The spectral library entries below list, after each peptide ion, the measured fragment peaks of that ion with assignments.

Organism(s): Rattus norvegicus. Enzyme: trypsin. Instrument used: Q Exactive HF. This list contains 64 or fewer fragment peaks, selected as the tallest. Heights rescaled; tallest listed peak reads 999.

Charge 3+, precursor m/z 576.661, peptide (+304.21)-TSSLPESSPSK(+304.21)
peak_mz 110.071 | height 373
peak_mz 136.076 | height 35
peak_mz 157.097 | height 100 | label internal SP-CO
peak_mz 173.092 | height 36
peak_mz 175.119 | height 53
peak_mz 185.092 | height 70 | label internal SP
peak_mz 199.108 | height 171 | label internal PE-CO
peak_mz 227.103 | height 240 | label internal PE
peak_mz 230.170 | height 117
peak_mz 232.177 | height 43
peak_mz 233.180 | height 84
peak_mz 270.110 | height 50
peak_mz 270.145 | height 54
peak_mz 296.124 | height 224 | label internal PES-H2O
peak_mz 305.214 | height 186 | label whole tag
peak_mz 314.135 | height 73 | label internal PES
peak_mz 323.225 | height 216
peak_mz 348.257 | height 31
peak_mz 355.070 | height 49
peak_mz 365.145 | height 34
peak_mz 371.156 | height 33
peak_mz 383.156 | height 50
peak_mz 388.288 | height 107
peak_mz 406.262 | height 68 | label b1
peak_mz 434.257 | height 56
peak_mz 440.283 | height 119
peak_mz 451.320 | height 497 | label y1
peak_mz 493.295 | height 72 | label b2
peak_mz 520.342 | height 30 | label y2-H2O
peak_mz 533.324 | height 42
peak_mz 538.352 | height 452 | label y2
peak_mz 548.337 | height 51
peak_mz 550.389 | height 65
peak_mz 552.332 | height 77 | label a3
peak_mz 563.320 | height 31
peak_mz 580.326 | height 585 | label b3
peak_mz 598.210 | height 78
peak_mz 613.337 | height 39
peak_mz 617.395 | height 31 | label y3-H2O
peak_mz 635.405 | height 931 | label y3
peak_mz 647.405 | height 35
peak_mz 649.422 | height 52
peak_mz 665.416 | height 280 | label a4
peak_mz 671.263 | height 83
peak_mz 675.400 | height 202 | label b4-H2O
peak_mz 693.411 | height 999 | label b4
peak_mz 694.373 | height 55
peak_mz 722.437 | height 108 | label y4
peak_mz 746.474 | height 39
peak_mz 773.449 | height 61
peak_mz 809.469 | height 122 | label y5
peak_mz 919.503 | height 118 | label b6
peak_mz 988.525 | height 31 | label b7-H2O
peak_mz 1035.566 | height 34 | label y7
peak_mz 1055.469 | height 54
peak_mz 1083.619 | height 64
peak_mz 1087.632 | height 43
peak_mz 1243.754 | height 114
peak_mz 1267.705 | height 31
peak_mz 1271.717 | height 35
peak_mz 1428.843 | height 104
peak_mz 1567.881 | height 40
peak_mz 1960.006 | height 34
peak_mz 2116.112 | height 38
How sure: firm

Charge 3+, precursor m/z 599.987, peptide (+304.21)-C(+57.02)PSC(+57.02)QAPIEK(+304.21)
peak_mz 110.071 | height 277
peak_mz 147.022 | height 392
peak_mz 157.097 | height 80
peak_mz 178.064 | height 76
peak_mz 183.149 | height 371 | label internal PI-CO
peak_mz 199.108 | height 57
peak_mz 200.139 | height 65
peak_mz 211.144 | height 114 | label internal PI
peak_mz 227.103 | height 107
peak_mz 230.170 | height 148
peak_mz 233.180 | height 104
peak_mz 289.096 | height 105 | label internal C(+57.02)Q
peak_mz 305.214 | height 182 | label whole tag
peak_mz 323.225 | height 155
peak_mz 324.677 | height 62
peak_mz 341.145 | height 173
peak_mz 374.236 | height 54
peak_mz 388.288 | height 102
peak_mz 437.253 | height 61 | label a1
peak_mz 451.320 | height 999 | label y1
peak_mz 465.245 | height 931 | label b1
peak_mz 473.181 | height 56 | label internal PSC(+57.02)Q
peak_mz 542.326 | height 57
peak_mz 548.373 | height 227
peak_mz 559.315 | height 74
peak_mz 560.336 | height 116
peak_mz 562.352 | height 111 | label y2-H2O
peak_mz 564.404 | height 602
peak_mz 580.362 | height 692 | label y2
peak_mz 621.335 | height 151 | label a3
peak_mz 631.319 | height 302 | label b3-H2O
peak_mz 637.399 | height 68
peak_mz 649.330 | height 534 | label b3
peak_mz 657.352 | height 129
peak_mz 662.416 | height 102
peak_mz 675.363 | height 925
peak_mz 677.488 | height 85
peak_mz 693.447 | height 263 | label y3
peak_mz 700.340 | height 67
peak_mz 718.351 | height 111
peak_mz 748.416 | height 82
peak_mz 765.322 | height 81
peak_mz 772.416 | height 88
peak_mz 781.365 | height 90 | label a4
peak_mz 790.499 | height 970 | label y4
peak_mz 791.350 | height 75 | label b4-H2O
peak_mz 804.400 | height 60
peak_mz 809.360 | height 215 | label b4
peak_mz 826.387 | height 74
peak_mz 861.537 | height 62 | label y5
peak_mz 894.365 | height 94
peak_mz 901.459 | height 227
peak_mz 909.423 | height 72 | label a5
peak_mz 937.419 | height 235 | label b5
peak_mz 1008.455 | height 254 | label b6
peak_mz 1015.499 | height 186
peak_mz 1023.407 | height 133
peak_mz 1128.585 | height 63
peak_mz 1249.684 | height 74
peak_mz 1476.774 | height 66
peak_mz 1482.798 | height 74
peak_mz 1635.914 | height 158
peak_mz 1639.923 | height 175
peak_mz 1797.051 | height 101
How sure: firm

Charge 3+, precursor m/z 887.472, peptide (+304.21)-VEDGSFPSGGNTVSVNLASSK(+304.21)
peak_mz 120.081 | height 94 | label immonium F
peak_mz 138.055 | height 26
peak_mz 200.139 | height 33 | label internal NL-CO
peak_mz 216.098 | height 26 | label internal NT
peak_mz 228.134 | height 37 | label internal NL
peak_mz 230.170 | height 39
peak_mz 233.180 | height 22
peak_mz 299.135 | height 31 | label internal PSGG
peak_mz 301.150 | height 38 | label internal SVN
peak_mz 305.214 | height 44 | label whole tag
peak_mz 312.130 | height 23
peak_mz 388.288 | height 24
peak_mz 404.283 | height 76 | label b1
peak_mz 413.178 | height 74 | label internal PSGGN
peak_mz 414.234 | height 30 | label internal SVNL
peak_mz 451.320 | height 213 | label y1
peak_mz 496.215 | height 150
peak_mz 514.226 | height 80 | label internal PSGGNT
peak_mz 533.325 | height 42 | label b2
peak_mz 538.352 | height 206 | label y2
peak_mz 548.373 | height 45
peak_mz 568.270 | height 26
peak_mz 595.283 | height 29
peak_mz 613.294 | height 34
peak_mz 624.382 | height 27
peak_mz 625.384 | height 451 | label y3
peak_mz 648.352 | height 126 | label b3
peak_mz 678.411 | height 29 | label y4-H2O
peak_mz 682.316 | height 37
peak_mz 695.418 | height 28
peak_mz 696.421 | height 483 | label y4
peak_mz 700.326 | height 24
peak_mz 705.375 | height 46 | label b4
peak_mz 753.382 | height 27
peak_mz 764.411 | height 40 | label a5
peak_mz 774.395 | height 96 | label b5-H2O
peak_mz 792.406 | height 331 | label b5
peak_mz 809.505 | height 140 | label y5
peak_mz 893.469 | height 35
peak_mz 906.522 | height 30 | label y6-NH3
peak_mz 911.479 | height 170 | label a6
peak_mz 921.463 | height 251 | label b6-H2O
peak_mz 923.547 | height 258 | label y6
peak_mz 938.471 | height 47
peak_mz 939.474 | height 999 | label b6
peak_mz 1022.616 | height 64 | label y7
peak_mz 1092.624 | height 39 | label y8-NH3
peak_mz 1109.648 | height 208 | label y8
peak_mz 1123.558 | height 119 | label b8
peak_mz 1162.569 | height 26 | label b9-H2O
peak_mz 1180.580 | height 71 | label b9
peak_mz 1208.716 | height 34 | label y9
peak_mz 1237.603 | height 104 | label b10
peak_mz 1351.645 | height 84 | label b11
peak_mz 1416.668 | height 47
peak_mz 1434.681 | height 253 | label b12-H2O
peak_mz 1452.693 | height 242 | label b12
peak_mz 1506.740 | height 41
peak_mz 1533.747 | height 57 | label b13-H2O
peak_mz 1551.761 | height 40 | label b13
peak_mz 1601.768 | height 32
peak_mz 1603.759 | height 35
peak_mz 1964.988 | height 53 | label b17
peak_mz 2209.085 | height 31
How sure: firm

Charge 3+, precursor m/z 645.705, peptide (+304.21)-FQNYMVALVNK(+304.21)
peak_mz 110.071 | height 15
peak_mz 120.081 | height 24 | label immonium F
peak_mz 136.076 | height 461 | label immonium Y
peak_mz 143.118 | height 10 | label internal VA-CO
peak_mz 157.133 | height 28 | label internal AL-CO
peak_mz 169.133 | height 20
peak_mz 171.113 | height 19 | label internal VA
peak_mz 175.119 | height 14
peak_mz 185.128 | height 24 | label internal AL
peak_mz 185.165 | height 34 | label internal LV-CO
peak_mz 197.128 | height 19
peak_mz 203.121 | height 19 | label internal MV-CO
peak_mz 213.159 | height 12 | label internal LV
peak_mz 226.082 | height 14
peak_mz 230.170 | height 28
peak_mz 231.116 | height 18 | label internal MV
peak_mz 233.180 | height 21
peak_mz 250.119 | height 18
peak_mz 284.197 | height 11 | label internal VAL
peak_mz 302.153 | height 14 | label internal MVA
peak_mz 305.214 | height 75 | label whole tag
peak_mz 323.225 | height 11
peak_mz 344.124 | height 13
peak_mz 348.256 | height 36
peak_mz 388.288 | height 58
peak_mz 404.283 | height 18
peak_mz 424.287 | height 10 | label a1
peak_mz 451.320 | height 196 | label y1
peak_mz 452.283 | height 95 | label b1
peak_mz 461.304 | height 14
peak_mz 469.309 | height 14
peak_mz 475.320 | height 52
peak_mz 507.183 | height 21
peak_mz 548.336 | height 50 | label y2-NH3
peak_mz 548.373 | height 33
peak_mz 552.346 | height 13 | label a2
peak_mz 564.360 | height 12
peak_mz 565.362 | height 487 | label y2
peak_mz 576.331 | height 29
peak_mz 580.341 | height 158 | label b2
peak_mz 647.404 | height 27 | label y3-NH3
peak_mz 664.431 | height 277 | label y3
peak_mz 666.388 | height 20 | label a3
peak_mz 677.357 | height 17 | label b3-NH3
peak_mz 693.381 | height 14
peak_mz 694.384 | height 798 | label b3
peak_mz 701.415 | height 21
peak_mz 777.515 | height 100 | label y4
peak_mz 812.425 | height 40
peak_mz 829.452 | height 215 | label a4
peak_mz 831.526 | height 11 | label y5-NH3
peak_mz 848.552 | height 88 | label y5
peak_mz 856.445 | height 12
peak_mz 857.447 | height 999 | label b4
peak_mz 947.620 | height 31 | label y6
peak_mz 960.491 | height 35 | label a5
peak_mz 971.460 | height 28 | label b5-NH3
peak_mz 981.495 | height 40
peak_mz 988.487 | height 567 | label b5
peak_mz 1059.563 | height 13 | label a6
peak_mz 1070.532 | height 11 | label b6-NH3
peak_mz 1087.556 | height 131 | label b6
peak_mz 1158.593 | height 135 | label b7
peak_mz 1290.823 | height 21
How sure: firm

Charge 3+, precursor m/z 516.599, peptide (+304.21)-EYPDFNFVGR
peak_mz 110.071 | height 28
peak_mz 112.087 | height 24 | label immonium R-NH3
peak_mz 116.071 | height 21
peak_mz 119.049 | height 19
peak_mz 120.081 | height 999 | label immonium F
peak_mz 136.076 | height 369 | label immonium Y
peak_mz 158.092 | height 64 | label y1-NH3
peak_mz 172.108 | height 21
peak_mz 175.119 | height 137 | label y1
peak_mz 185.092 | height 63 | label internal PD-CO
peak_mz 213.087 | height 213 | label internal PD
peak_mz 215.114 | height 73 | label y2-NH3
peak_mz 217.097 | height 32
peak_mz 219.149 | height 50
peak_mz 230.170 | height 25
peak_mz 232.140 | height 167 | label y2
peak_mz 234.124 | height 64 | label internal FN-CO
peak_mz 245.092 | height 26
peak_mz 262.118 | height 114 | label internal FN
peak_mz 305.214 | height 66 | label whole tag
peak_mz 314.150 | height 39
peak_mz 314.182 | height 44 | label y3-NH3
peak_mz 331.209 | height 211 | label y3
peak_mz 361.186 | height 24 | label internal NFV
peak_mz 377.145 | height 23 | label internal DFN
peak_mz 404.283 | height 22
peak_mz 406.262 | height 113 | label a1
peak_mz 409.187 | height 28 | label internal FNF
peak_mz 411.166 | height 18
peak_mz 418.298 | height 19
peak_mz 433.253 | height 33
peak_mz 434.257 | height 807 | label b1
peak_mz 451.320 | height 23
peak_mz 461.250 | height 19 | label y4-NH3
peak_mz 463.234 | height 26
peak_mz 474.199 | height 18 | label internal PDFN
peak_mz 478.277 | height 322 | label y4
peak_mz 488.260 | height 18
peak_mz 551.315 | height 19
peak_mz 558.267 | height 36
peak_mz 569.325 | height 201 | label a2
peak_mz 575.293 | height 110 | label y5-NH3
peak_mz 579.309 | height 32 | label b2-H2O
peak_mz 592.320 | height 382 | label y5
peak_mz 596.318 | height 31
peak_mz 597.320 | height 718 | label b2
peak_mz 603.288 | height 55
peak_mz 618.378 | height 44
peak_mz 634.330 | height 19
peak_mz 635.332 | height 44
peak_mz 705.368 | height 27
peak_mz 706.369 | height 64
peak_mz 722.362 | height 102 | label y6-NH3
peak_mz 739.388 | height 342 | label y6
peak_mz 809.399 | height 495 | label b4
peak_mz 819.376 | height 37
peak_mz 837.388 | height 97 | label y7-NH3
peak_mz 854.415 | height 247 | label y7
peak_mz 916.432 | height 24
peak_mz 928.473 | height 20 | label a5
peak_mz 934.441 | height 37 | label y8-NH3
peak_mz 951.468 | height 75 | label y8
peak_mz 956.468 | height 32 | label b5
peak_mz 1070.511 | height 29 | label b6
How sure: firm